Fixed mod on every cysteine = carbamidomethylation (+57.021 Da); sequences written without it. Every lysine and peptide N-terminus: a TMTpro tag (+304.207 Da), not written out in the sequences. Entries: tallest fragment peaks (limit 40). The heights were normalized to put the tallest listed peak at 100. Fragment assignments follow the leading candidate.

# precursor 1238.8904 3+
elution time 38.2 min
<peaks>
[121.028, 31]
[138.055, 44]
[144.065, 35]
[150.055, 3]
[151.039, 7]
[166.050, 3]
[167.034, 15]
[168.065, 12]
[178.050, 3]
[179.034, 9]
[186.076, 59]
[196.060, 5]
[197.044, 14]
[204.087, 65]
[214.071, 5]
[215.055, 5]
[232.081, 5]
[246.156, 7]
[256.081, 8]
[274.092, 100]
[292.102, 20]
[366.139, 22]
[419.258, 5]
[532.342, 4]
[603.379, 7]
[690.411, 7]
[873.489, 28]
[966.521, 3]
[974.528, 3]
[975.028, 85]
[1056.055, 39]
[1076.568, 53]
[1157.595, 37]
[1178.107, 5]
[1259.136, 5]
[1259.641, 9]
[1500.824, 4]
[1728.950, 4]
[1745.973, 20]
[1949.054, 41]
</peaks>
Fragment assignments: none
Putative IDs: no confident match
Neutral mass: 3713.649 Da

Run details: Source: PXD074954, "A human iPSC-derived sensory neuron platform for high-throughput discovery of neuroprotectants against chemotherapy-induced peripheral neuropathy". Sample species: Homo sapiens. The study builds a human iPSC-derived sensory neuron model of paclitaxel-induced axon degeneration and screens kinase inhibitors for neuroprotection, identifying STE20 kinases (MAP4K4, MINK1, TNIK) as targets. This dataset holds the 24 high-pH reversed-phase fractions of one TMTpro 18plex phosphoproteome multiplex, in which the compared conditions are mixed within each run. Experimental condition: run type: fraction series; extract: Fe-NTA phosphopeptide enrichment; fraction: 19. Digestion of the proteins employed trypsin. MS/MS on Orbitrap Ascend, fragmentation by HCD.